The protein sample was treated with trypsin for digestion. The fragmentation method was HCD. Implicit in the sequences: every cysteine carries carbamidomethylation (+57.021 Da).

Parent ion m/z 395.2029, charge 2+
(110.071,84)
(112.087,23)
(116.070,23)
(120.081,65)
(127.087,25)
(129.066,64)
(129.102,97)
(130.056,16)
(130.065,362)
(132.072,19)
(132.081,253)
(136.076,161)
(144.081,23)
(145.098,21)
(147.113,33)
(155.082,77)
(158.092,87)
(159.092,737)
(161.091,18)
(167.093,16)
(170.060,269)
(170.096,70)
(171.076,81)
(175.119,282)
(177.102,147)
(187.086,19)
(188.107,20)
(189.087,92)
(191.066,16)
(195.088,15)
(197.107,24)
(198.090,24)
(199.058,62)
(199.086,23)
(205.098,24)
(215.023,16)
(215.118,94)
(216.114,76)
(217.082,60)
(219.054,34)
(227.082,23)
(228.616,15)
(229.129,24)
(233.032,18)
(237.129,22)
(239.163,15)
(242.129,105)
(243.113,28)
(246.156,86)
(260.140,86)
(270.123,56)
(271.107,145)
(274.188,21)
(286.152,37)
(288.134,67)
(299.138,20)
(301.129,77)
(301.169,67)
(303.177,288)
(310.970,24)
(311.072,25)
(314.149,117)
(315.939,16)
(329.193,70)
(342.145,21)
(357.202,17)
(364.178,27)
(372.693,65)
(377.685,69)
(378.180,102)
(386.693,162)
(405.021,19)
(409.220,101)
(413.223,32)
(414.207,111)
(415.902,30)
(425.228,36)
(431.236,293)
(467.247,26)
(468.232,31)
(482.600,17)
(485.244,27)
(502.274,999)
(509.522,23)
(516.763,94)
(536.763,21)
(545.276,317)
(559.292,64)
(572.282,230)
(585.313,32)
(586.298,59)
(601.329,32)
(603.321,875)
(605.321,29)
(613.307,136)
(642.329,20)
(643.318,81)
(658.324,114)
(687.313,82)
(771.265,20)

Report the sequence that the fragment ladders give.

A neutral mass of 788.391 Da follows from the precursor at m/z 395.2029 with charge 2+.

y ladder, read from the C-terminal end, beginning with water plus a proton (19.018):
y1 175.119: +156.101 = R
y2 246.156: +71.037 = A
y3 303.177: +57.021 = G
y4 431.236: +128.059 = Q
y5 502.274: +71.038 = A
y6 603.321: +101.047 = T
Going from the last y ion to the whole peptide (MH+): 186.08 = W

WTAQGAR is the matched peptide, and its calculated mass is 788.393 Da.

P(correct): 99%
Peak annotations: immonium R-NH3 = 112.087, internal GA = 129.066, y(1)-NH3 = 158.092, immonium W = 159.092, y(1) = 175.119, y(2)-NH3 = 229.129, y(2) = 246.156, a(2) = 260.140, b(2)-H2O = 270.123, y(3)-NH3 = 286.152, b(2) = 288.134, y(3) = 303.177, precursor-NH3++ = 386.693, y(4)-H2O = 413.223, y(4)-NH3 = 414.207, y(4) = 431.236, y(5)-NH3 = 485.244, y(5) = 502.274, y(6)-H2O = 585.313, y(6)-NH3 = 586.298, y(6) = 603.321